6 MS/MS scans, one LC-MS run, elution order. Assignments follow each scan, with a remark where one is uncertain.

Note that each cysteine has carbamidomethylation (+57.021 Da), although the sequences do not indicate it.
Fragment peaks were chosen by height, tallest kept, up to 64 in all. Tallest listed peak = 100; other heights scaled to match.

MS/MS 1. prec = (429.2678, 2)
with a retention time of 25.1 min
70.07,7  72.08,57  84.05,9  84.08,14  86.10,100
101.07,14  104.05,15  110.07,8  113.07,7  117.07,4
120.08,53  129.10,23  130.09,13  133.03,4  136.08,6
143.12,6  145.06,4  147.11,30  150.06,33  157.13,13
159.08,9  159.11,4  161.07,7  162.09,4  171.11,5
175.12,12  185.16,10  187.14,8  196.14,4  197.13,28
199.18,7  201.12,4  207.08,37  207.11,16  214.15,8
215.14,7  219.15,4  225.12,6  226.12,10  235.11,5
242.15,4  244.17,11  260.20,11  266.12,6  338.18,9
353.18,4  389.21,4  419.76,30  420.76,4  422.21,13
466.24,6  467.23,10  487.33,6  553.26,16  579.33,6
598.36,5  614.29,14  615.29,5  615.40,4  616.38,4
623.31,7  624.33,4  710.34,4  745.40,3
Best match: QLQNLIK via the M+1 peak
ID confidence: probable, 90%
Other contenders: none close
Mods: none
Neutral mass: 856.521 Da (M+1 peak)
Order not shown by the fragments: Q1-L2, N4-L5
Fragment annotation:
70.07,7 [?]  72.08,57 [?]  84.05,9 [immonium Q-NH3]  84.08,14 [immonium K-NH3]  86.10,100 [immonium L/I]
101.07,14 [a1]  104.05,15 [?]  110.07,8 [?]  113.07,7 [?]  117.07,4 [?]
120.08,53 [?]  129.10,23 [y1-H2O]  130.09,13 [y1-NH3]  133.03,4 [?]  136.08,6 [?]
143.12,6 [?]  145.06,4 [?]  147.11,30 [y1]  150.06,33 [?]  157.13,13 [?]
159.08,9 [?]  159.11,4 [?]  161.07,7 [?]  162.09,4 [?]  171.11,5 [?]
175.12,12 [?]  185.16,10 [?]  187.14,8 [?]  196.14,4 [?]  197.13,28 [?]
199.18,7 [?]  201.12,4 [?]  207.08,37 [?]  207.11,16 [?]  214.15,8 [a2]
215.14,7 [?]  219.15,4 [?]  225.12,6 [b2-NH3]  226.12,10 [?]  235.11,5 [?]
242.15,4 [b2]  244.17,11 [y4 2+]  260.20,11 [y2]  266.12,6 [?]  338.18,9 [?]
353.18,4 [b3-NH3]  389.21,4 [?]  419.76,30 [prec-H2O 2+]  420.76,4 [?]  422.21,13 [?]
466.24,6 [b4-H2O]  467.23,10 [b4-NH3]  487.33,6 [y4]  553.26,16 [?]  579.33,6 [b5-H2O]
598.36,5 [?]  614.29,14 [?]  615.29,5 [?]  615.40,4 [?]  616.38,4 [?]
623.31,7 [?]  624.33,4 [?]  710.34,4 [?]  745.40,3 [?]

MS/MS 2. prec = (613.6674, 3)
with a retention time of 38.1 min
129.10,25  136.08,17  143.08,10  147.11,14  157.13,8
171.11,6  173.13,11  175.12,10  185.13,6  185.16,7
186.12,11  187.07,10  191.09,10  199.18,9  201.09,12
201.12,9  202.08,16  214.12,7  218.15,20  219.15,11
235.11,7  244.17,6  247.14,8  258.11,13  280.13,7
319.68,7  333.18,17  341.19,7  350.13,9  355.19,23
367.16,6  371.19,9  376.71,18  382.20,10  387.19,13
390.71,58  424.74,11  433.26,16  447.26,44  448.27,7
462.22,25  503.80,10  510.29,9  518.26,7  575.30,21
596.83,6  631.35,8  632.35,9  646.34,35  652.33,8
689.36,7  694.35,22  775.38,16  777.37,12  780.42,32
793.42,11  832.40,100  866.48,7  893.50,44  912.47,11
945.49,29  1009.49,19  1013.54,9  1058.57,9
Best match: KLMHQAALLGEAIEDAK via the M+1 peak
ID confidence: confident, 99%
Other contenders: none close
Mods: none
Organism: Psylliodes chrysocephalus
Neutral mass: 1837.980 Da (M+1 peak)
Order not shown by the fragments: K1-H4
Fragment annotation:
129.10,25 [y1-H2O]  136.08,17 [?]  143.08,10 [internal AA]  147.11,14 [y1]  157.13,8 [internal AL-CO]
171.11,6 [internal LG]  173.13,11 [?]  175.12,10 [?]  185.13,6 [internal AL]  185.16,7 [?]
186.12,11 [?]  187.07,10 [internal GE]  191.09,10 [?]  199.18,9 [?]  201.09,12 [internal EA]
201.12,9 [y2-NH3]  202.08,16 [?]  214.12,7 [?]  218.15,20 [y2]  219.15,11 [?]
235.11,7 [?]  244.17,6 [?]  247.14,8 [?]  258.11,13 [internal GEA]  280.13,7 [?]
319.68,7 [b5 2+]  333.18,17 [y3]  341.19,7 [?]  350.13,9 [?]  355.19,23 [b6 2+]
367.16,6 [?]  371.19,9 [internal LGEA]  376.71,18 [?]  382.20,10 [b7-NH3 2+]  387.19,13 [?]
390.71,58 [b7 2+]  424.74,11 [?]  433.26,16 [?]  447.26,44 [b8 2+]  448.27,7 [?]
462.22,25 [y4]  503.80,10 [b9 2+]  510.29,9 [b4]  518.26,7 [?]  575.30,21 [y5]
596.83,6 [b11 2+]  631.35,8 [?]  632.35,9 [b12 2+]  646.34,35 [y6]  652.33,8 [?]
689.36,7 [?]  694.35,22 [?]  775.38,16 [y7]  777.37,12 [?]  780.42,32 [b7]
793.42,11 [?]  832.40,100 [y8]  866.48,7 [?]  893.50,44 [b8]  912.47,11 [?]
945.49,29 [y9]  1009.49,19 [?]  1013.54,9 [?]  1058.57,9 [y10]

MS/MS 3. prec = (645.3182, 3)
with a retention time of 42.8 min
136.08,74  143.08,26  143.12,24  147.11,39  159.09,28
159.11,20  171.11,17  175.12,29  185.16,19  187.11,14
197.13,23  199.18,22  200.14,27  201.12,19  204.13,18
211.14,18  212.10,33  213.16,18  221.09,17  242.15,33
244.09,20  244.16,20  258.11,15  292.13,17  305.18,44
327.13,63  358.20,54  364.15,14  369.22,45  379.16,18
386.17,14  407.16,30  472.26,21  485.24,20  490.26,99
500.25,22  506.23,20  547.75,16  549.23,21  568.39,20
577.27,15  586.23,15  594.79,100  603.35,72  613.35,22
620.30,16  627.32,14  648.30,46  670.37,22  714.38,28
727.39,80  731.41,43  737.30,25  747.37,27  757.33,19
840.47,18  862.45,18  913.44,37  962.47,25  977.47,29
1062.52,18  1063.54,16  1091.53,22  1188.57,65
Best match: QRPTFGM[+15.9949]GDSLGGPFPPR via the M+1 peak
ID confidence: probable, 90%
Other contenders: none close
Mods: oxidation on M7
Organism: Psylliodes chrysocephalus
Neutral mass: 1932.933 Da (M+1 peak)
Order not shown by the fragments: Q1-S10, P14-F15
Fragment annotation:
136.08,74 [?]  143.08,26 [?]  143.12,24 [?]  147.11,39 [?]  159.09,28 [?]
159.11,20 [?]  171.11,17 [?]  175.12,29 [y1]  185.16,19 [?]  187.11,14 [?]
197.13,23 [?]  199.18,22 [?]  200.14,27 [?]  201.12,19 [?]  204.13,18 [?]
211.14,18 [?]  212.10,33 [internal GGP]  213.16,18 [?]  221.09,17 [?]  242.15,33 [?]
244.09,20 [?]  244.16,20 [?]  258.11,15 [?]  292.13,17 [?]  305.18,44 [?]
327.13,63 [?]  358.20,54 [?]  364.15,14 [?]  369.22,45 [y3]  379.16,18 [?]
386.17,14 [?]  407.16,30 [?]  472.26,21 [?]  485.24,20 [?]  490.26,99 [?]
500.25,22 [?]  506.23,20 [?]  547.75,16 [?]  549.23,21 [?]  568.39,20 [?]
577.27,15 [?]  586.23,15 [?]  594.79,100 [?]  603.35,72 [?]  613.35,22 [y5]
620.30,16 [?]  627.32,14 [?]  648.30,46 [?]  670.37,22 [y6]  714.38,28 [?]
727.39,80 [y7]  731.41,43 [?]  737.30,25 [?]  747.37,27 [?]  757.33,19 [?]
840.47,18 [y8]  862.45,18 [?]  913.44,37 [?]  962.47,25 [?]  977.47,29 [?]
1062.52,18 [?]  1063.54,16 [?]  1091.53,22 [?]  1188.57,65 [?]

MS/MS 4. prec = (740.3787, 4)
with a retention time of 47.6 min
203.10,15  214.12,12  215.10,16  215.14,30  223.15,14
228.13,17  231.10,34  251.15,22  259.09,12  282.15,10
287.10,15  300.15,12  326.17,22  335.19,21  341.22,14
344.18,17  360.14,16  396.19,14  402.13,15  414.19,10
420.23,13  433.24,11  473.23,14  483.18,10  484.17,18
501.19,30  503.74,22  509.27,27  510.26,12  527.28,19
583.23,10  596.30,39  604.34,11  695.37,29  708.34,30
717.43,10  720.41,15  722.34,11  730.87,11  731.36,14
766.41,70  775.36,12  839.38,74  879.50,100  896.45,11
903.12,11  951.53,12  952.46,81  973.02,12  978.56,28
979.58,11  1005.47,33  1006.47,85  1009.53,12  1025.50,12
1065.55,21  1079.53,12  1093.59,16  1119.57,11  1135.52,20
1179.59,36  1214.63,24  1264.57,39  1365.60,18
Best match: HLVLEQYEDSGKLQVEHAYINTITR via the M+2 peak
ID confidence: unlikely, 25%
Other contenders: HLVLEQYEDSGKLQ[+0.9840]VEHAYINTITR via the M+1 peak - unlikely, 20%; other - possible, 55%
Neutral mass: 2957.486 Da (M+2 peak)
Fragment annotation (best match):
203.10,15 [?]  214.12,12 [?]  215.10,16 [?]  215.14,30 [?]  223.15,14 [a2]
228.13,17 [?]  231.10,34 [?]  251.15,22 [b2]  259.09,12 [?]  282.15,10 [?]
287.10,15 [?]  300.15,12 [?]  326.17,22 [?]  335.19,21 [?]  341.22,14 [?]
344.18,17 [?]  360.14,16 [?]  396.19,14 [?]  402.13,15 [?]  414.19,10 [?]
420.23,13 [?]  433.24,11 [b7-H2O 2+]  473.23,14 [?]  483.18,10 [?]  484.17,18 [?]
501.19,30 [?]  503.74,22 [?]  509.27,27 [?]  510.26,12 [?]  527.28,19 [?]
583.23,10 [?]  596.30,39 [?]  604.34,11 [y5]  695.37,29 [?]  708.34,30 [?]
717.43,10 [y6]  720.41,15 [b6]  722.34,11 [?]  730.87,11 [?]  731.36,14 [?]
766.41,70 [?]  775.36,12 [?]  839.38,74 [?]  879.50,100 [?]  896.45,11 [?]
903.12,11 [?]  951.53,12 [y8]  952.46,81 [?]  973.02,12 [y17 2+]  978.56,28 [?]
979.58,11 [?]  1005.47,33 [?]  1006.47,85 [?]  1009.53,12 [?]  1025.50,12 [?]
1065.55,21 [?]  1079.53,12 [?]  1093.59,16 [?]  1119.57,11 [?]  1135.52,20 [?]
1179.59,36 [?]  1214.63,24 [?]  1264.57,39 [?]  1365.60,18 [?]

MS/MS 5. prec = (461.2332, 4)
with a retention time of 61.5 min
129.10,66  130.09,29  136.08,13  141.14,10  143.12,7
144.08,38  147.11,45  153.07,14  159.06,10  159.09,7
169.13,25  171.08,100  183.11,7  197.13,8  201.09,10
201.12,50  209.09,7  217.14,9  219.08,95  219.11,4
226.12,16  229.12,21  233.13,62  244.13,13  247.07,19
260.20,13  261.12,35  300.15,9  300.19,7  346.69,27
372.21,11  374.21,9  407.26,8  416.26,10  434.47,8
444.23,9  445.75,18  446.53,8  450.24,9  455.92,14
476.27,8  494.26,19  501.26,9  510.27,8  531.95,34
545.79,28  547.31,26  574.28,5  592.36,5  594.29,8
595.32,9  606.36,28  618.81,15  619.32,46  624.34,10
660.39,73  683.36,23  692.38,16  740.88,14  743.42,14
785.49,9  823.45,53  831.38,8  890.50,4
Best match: DMLDKFAEFHAQFLK via the M+2 peak
ID confidence: confident, 99%
Other contenders: none close
Mods: none
Organism: Psylliodes chrysocephalus
Neutral mass: 1840.904 Da (M+2 peak)
Order not shown by the fragments: D1-M2, A11-Q12
Fragment annotation:
129.10,66 [y1-H2O]  130.09,29 [y1-NH3]  136.08,13 [?]  141.14,10 [?]  143.12,7 [?]
144.08,38 [?]  147.11,45 [y1]  153.07,14 [?]  159.06,10 [?]  159.09,7 [?]
169.13,25 [?]  171.08,100 [?]  183.11,7 [?]  197.13,8 [?]  201.09,10 [?]
201.12,50 [?]  209.09,7 [?]  217.14,9 [?]  219.08,95 [a2]  219.11,4 [?]
226.12,16 [?]  229.12,21 [?]  233.13,62 [?]  244.13,13 [?]  247.07,19 [b2]
260.20,13 [y2]  261.12,35 [?]  300.15,9 [?]  300.19,7 [?]  346.69,27 [?]
372.21,11 [y6 2+]  374.21,9 [?]  407.26,8 [y3]  416.26,10 [?]  434.47,8 [?]
444.23,9 [?]  445.75,18 [y7 2+]  446.53,8 [?]  450.24,9 [?]  455.92,14 [y11 3+]
476.27,8 [?]  494.26,19 [y12 3+]  501.26,9 [y8-H2O 2+]  510.27,8 [y8 2+]  531.95,34 [y13 3+]
545.79,28 [y9 2+]  547.31,26 [?]  574.28,5 [?]  592.36,5 [?]  594.29,8 [?]
595.32,9 [?]  606.36,28 [y5]  618.81,15 [?]  619.32,46 [y10 2+]  624.34,10 [?]
660.39,73 [?]  683.36,23 [y11 2+]  692.38,16 [?]  740.88,14 [y12 2+]  743.42,14 [y6]
785.49,9 [?]  823.45,53 [?]  831.38,8 [?]  890.50,4 [y7]

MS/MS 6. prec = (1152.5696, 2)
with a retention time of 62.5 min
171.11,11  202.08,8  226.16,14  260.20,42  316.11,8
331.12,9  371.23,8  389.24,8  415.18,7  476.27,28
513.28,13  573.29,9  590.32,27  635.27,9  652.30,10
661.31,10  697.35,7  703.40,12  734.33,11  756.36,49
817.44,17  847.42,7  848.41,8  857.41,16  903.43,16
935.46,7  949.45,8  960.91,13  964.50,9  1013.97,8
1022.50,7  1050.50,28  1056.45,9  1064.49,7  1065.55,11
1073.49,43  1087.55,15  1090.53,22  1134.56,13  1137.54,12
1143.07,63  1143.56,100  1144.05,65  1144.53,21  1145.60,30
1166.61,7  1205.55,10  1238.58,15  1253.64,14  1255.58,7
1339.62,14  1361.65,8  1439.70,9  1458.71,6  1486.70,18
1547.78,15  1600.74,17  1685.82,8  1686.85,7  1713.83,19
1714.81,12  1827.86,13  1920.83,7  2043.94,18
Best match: ENLRQDFFSTTFNLNSEIK via the M+1 peak
ID confidence: confident, 99%
Other contenders: none close
Mods: none
Organism: Psylliodes chrysocephalus
Neutral mass: 2303.125 Da (M+1 peak)
Order not shown by the fragments: N2-R4, Q5-D6, I18-K19
Fragment annotation:
171.11,11 [?]  202.08,8 [internal NS]  226.16,14 [?]  260.20,42 [y2]  316.11,8 [?]
331.12,9 [internal NSE]  371.23,8 [y3-H2O]  389.24,8 [y3]  415.18,7 [?]  476.27,28 [y4]
513.28,13 [b4]  573.29,9 [y5-NH3]  590.32,27 [y5]  635.27,9 [?]  652.30,10 [?]
661.31,10 [b11-H2O 2+]  697.35,7 [?]  703.40,12 [y6]  734.33,11 [?]  756.36,49 [b6]
817.44,17 [y7]  847.42,7 [?]  848.41,8 [b14-H2O 2+]  857.41,16 [b14 2+]  903.43,16 [b7]
935.46,7 [?]  949.45,8 [b16-NH3 2+]  960.91,13 [?]  964.50,9 [y8]  1013.97,8 [b17-NH3 2+]
1022.50,7 [?]  1050.50,28 [b8]  1056.45,9 [?]  1064.49,7 [?]  1065.55,11 [y9]
1073.49,43 [?]  1087.55,15 [y18 2+]  1090.53,22 [?]  1134.56,13 [?]  1137.54,12 [b9]
1143.07,63 [prec-H2O 2+]  1143.56,100 [prec-NH3 2+]  1144.05,65 [?]  1144.53,21 [?]  1145.60,30 [?]
1166.61,7 [y10]  1205.55,10 [?]  1238.58,15 [b10]  1253.64,14 [y11]  1255.58,7 [?]
1339.62,14 [b11]  1361.65,8 [?]  1439.70,9 [?]  1458.71,6 [?]  1486.70,18 [b12]
1547.78,15 [y13]  1600.74,17 [b13]  1685.82,8 [a14]  1686.85,7 [?]  1713.83,19 [b14]
1714.81,12 [?]  1827.86,13 [b15]  1920.83,7 [?]  2043.94,18 [b17]

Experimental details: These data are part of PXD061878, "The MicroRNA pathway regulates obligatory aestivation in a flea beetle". The origin of the sample is Psylliodes chrysocephalus. Experimental condition: material: whole body, adult females (pool of 4). The digest was prepared with trypsin. MS/MS on Q Exactive, fragmentation by HCD.